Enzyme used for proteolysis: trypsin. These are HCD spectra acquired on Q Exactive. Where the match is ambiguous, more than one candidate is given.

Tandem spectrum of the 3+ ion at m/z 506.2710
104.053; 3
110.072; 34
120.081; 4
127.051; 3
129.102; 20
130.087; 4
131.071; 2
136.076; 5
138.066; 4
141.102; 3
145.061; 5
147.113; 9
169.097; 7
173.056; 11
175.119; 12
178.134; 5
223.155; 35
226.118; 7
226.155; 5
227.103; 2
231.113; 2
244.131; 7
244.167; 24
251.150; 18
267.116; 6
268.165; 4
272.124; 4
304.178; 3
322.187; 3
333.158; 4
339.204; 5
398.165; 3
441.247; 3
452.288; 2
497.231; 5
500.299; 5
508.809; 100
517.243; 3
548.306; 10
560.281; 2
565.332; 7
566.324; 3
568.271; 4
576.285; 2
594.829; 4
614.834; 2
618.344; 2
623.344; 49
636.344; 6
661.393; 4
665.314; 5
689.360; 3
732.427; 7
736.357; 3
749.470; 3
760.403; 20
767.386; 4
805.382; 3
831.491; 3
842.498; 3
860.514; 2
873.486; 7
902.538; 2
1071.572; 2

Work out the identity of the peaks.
{"y9 2+": 508.81, "y12 2+": 623.34, "immonium H": 110.07, "y1": 175.12, "b2": 173.06, "y4-NH3": 548.31, "internal PA": 169.10, "y4": 565.33, "a3": 244.13, "y6-NH3": 732.43, "internal PAVA": 339.20, "a2": 145.06, "y9-NH3 2+": 500.30, "internal PAV": 268.17, "y11 2+": 594.83, "b3": 272.12, "y5-NH3": 661.39, "y10 2+": 566.32, "y7-NH3": 831.49, "internal PA-CO": 141.10, "y8-NH3": 902.54, "internal PAVAL": 452.29, "y12-NH3 2+": 614.83}

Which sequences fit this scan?
DGVGGDPAVALPHRR [0.99]

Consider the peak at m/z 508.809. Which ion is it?
m/z 508.809 corresponds to y9 2+, i.e. the last 9 residues (PAVALPHRR), charge 2+.

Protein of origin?
Protein ERGIC-53 (LMAN1, P49257), residues 31 to 45.

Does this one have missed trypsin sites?
1; cleavage was missed after R14.